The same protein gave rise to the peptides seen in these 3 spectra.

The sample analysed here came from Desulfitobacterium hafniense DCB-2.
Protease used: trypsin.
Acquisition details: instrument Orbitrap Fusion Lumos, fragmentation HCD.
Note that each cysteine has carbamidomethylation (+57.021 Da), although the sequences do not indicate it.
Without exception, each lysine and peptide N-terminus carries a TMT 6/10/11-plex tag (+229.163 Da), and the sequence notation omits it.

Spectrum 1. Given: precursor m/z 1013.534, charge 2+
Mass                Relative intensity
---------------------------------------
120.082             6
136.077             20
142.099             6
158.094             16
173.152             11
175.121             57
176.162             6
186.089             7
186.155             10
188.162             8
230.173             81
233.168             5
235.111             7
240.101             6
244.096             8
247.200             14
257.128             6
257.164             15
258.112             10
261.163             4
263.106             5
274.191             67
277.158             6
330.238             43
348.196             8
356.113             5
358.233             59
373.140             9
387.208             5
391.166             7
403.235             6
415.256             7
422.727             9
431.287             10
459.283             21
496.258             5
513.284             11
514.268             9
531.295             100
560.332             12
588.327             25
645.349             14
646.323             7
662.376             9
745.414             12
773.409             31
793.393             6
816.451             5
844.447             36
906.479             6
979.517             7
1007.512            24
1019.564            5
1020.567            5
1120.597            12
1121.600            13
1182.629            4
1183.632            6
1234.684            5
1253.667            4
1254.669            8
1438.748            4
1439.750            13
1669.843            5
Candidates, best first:
1. QTEGQAYLLFDQEVR (prob. 99%)
Ion assignments:
- 531.295: y4
- 230.173: intact tag
- 274.191: y2
- 358.233: b1
- 175.121: y1
- 330.238: a1
- 844.447: b6
- 773.409: b5
- 588.327: b3
- 1007.512: b7
- 459.283: b2
- 136.077: imm(Y)
- 158.094: y1-NH3
- 257.164: y2-NH3
- 645.349: b4
- 1121.600: b8 iso1
- 1120.597: b8
- 560.332: a3
- 745.414: a5
- 513.284: y4-H2O
- 431.287: a2
- 258.112: int. QE
- 514.268: y4-NH3
- 373.140: int. DQE
- 244.096: int. DQ
- 348.196: int. AYL
- 646.323: y5
- 186.089: int. GQ
- 235.111: int. AY
- 979.517: a7
- 391.166: int. FDQ
- 906.479: y7
- 793.393: y6
- 120.082: imm(F)
- 403.235: y3
- 1183.632: y9 iso1
- 277.158: int. YL
- 257.128: int. GQA
- 240.101: int. QE-H2O
- 1020.567: y8 iso1
- 816.451: a6
- 1019.564: y8
- 233.168: int. LF-CO
- 263.106: int. FD
- 261.163: int. LF
- 1253.667: y10
- 1438.748: y12
- 1182.629: y9

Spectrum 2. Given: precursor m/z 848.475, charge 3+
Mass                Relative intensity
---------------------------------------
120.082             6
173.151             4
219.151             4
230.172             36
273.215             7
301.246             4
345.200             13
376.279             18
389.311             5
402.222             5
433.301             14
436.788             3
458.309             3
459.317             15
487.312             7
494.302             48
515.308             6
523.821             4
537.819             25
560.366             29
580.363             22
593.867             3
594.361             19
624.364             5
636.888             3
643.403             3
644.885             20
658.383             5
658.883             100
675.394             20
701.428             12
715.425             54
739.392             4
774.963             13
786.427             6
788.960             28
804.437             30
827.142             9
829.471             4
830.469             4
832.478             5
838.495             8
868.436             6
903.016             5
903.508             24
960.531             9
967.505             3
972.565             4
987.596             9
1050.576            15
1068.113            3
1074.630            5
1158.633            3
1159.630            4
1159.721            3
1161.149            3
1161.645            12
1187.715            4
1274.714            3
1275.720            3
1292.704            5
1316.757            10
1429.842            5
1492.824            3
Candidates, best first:
1. DGIKDSIELFVEDTM(+15.99)K (prob. 99%)
Ion assignments:
- 658.883: b8²⁺
- 715.425: b9²⁺
- 494.302: b5²⁺
- 230.172: intact tag
- 804.437: y5-CH4SO
- 560.366: y3-CH4SO
- 788.960: b10²⁺
- 537.819: b6²⁺
- 903.508: y6-CH4SO
- 675.394: y4-CH4SO
- 594.361: b7²⁺
- 376.279: y1
- 459.317: y2-CH4SO
- 1050.576: y7-CH4SO
- 345.200: b1
- 1316.757: b8
- 827.142: precursor-CH4SO³⁺
- 987.596: b5
- 960.531: b13²⁺
- 838.495: b11²⁺
- 487.312: a3
- 515.308: b3
- 868.436: y5
- 120.082: imm(F)
- 402.222: b2
- 903.016: b12²⁺
- 624.364: y3
- 1429.842: b9
- 1074.630: b6
- 1292.704: y9-CH4SO
- 739.392: y4
- 1187.715: b7
- 1492.824: y11-CH4SO
- 967.505: y6
- 643.403: int. GIKD
- 1159.721: a7
- 436.788: b4²⁺

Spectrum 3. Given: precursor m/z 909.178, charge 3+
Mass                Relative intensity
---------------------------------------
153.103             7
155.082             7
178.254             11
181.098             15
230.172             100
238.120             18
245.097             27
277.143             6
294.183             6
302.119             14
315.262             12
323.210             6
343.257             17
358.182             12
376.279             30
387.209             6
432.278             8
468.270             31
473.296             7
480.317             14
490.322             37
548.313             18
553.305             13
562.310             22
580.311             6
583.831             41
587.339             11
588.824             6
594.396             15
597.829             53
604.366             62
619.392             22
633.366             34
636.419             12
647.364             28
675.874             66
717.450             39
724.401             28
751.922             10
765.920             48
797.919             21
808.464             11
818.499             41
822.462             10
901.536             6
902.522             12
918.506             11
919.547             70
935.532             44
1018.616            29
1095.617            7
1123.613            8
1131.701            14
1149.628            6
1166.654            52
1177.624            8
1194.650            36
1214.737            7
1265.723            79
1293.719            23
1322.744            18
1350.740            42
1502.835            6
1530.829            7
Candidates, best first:
1. IHRPSDTSAVGPM(+15.99)LVTTLNNK (prob. 99%)
Ion assignments:
- 230.172: intact tag
- 1265.723: a10
- 919.547: y6
- 675.874: b11²⁺
- 604.366: y3
- 597.829: b9²⁺
- 1166.654: a9
- 935.532: b6
- 1350.740: b11
- 818.499: y5
- 717.450: y4
- 490.322: y2
- 1194.650: b9
- 468.270: b6²⁺
- 376.279: y1
- 1018.616: y7
- 724.401: b12²⁺
- 647.364: b10²⁺
- 245.097: int. PM(+15.99)
- 1293.719: b10
- 562.310: b8²⁺
- 619.392: b3-NH3
- 797.919: b13²⁺
- 1322.744: a11
- 343.257: b1
- 1131.701: y8
- 480.317: b2
- 302.119: int. GPM(+15.99)
- 553.305: b8-H2O²⁺
- 636.419: b3
- 902.522: y6-NH3
- 358.182: int. PM(+15.99)L
- 315.262: a1
- 587.339: y3-NH3
- 918.506: b6-NH3
- 1123.613: b8
- 1177.624: b9-NH3
- 1530.829: b13-CH4SO
- 1095.617: a8
- 473.296: y2-NH3
- 1214.737: y9-CH4SO
- 155.082: int. GP
- 588.824: b9-H2O²⁺
- 901.536: y6-H2O

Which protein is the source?
Urocanate reductase (Dhaf_4309, B8FUP4).

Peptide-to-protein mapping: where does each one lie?
DGIKDSIELFVEDTMK (100-115), IHRPSDTSAVGPMLVTTLNNK (161-181), QTEGQAYLLFDQEVR (328-342).

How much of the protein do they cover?
Coverage by residue: 52 of 598 (9%).